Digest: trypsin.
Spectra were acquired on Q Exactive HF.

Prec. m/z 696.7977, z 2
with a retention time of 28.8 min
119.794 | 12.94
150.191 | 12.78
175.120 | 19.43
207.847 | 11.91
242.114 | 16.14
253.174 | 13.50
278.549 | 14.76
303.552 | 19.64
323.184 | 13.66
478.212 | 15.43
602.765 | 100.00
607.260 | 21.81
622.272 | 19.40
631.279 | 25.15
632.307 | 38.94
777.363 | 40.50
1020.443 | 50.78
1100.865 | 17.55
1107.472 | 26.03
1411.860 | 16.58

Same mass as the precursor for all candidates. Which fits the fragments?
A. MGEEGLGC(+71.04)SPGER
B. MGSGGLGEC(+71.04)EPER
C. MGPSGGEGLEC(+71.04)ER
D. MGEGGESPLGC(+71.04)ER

Answer: C
Ion types: b and y; matched: 3 for A, 3 for B, 8 for C and 4 for D.

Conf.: 0.99
Ion assignments: {"602.765": "y11++", "1020.443": "y9", "777.363": "y6", "1107.472": "y10", "631.279": "y12++", "607.260": "y4", "175.120": "y1", "622.272": "y12-H2O++", "242.114": "internal GPS", "478.212": "y3"}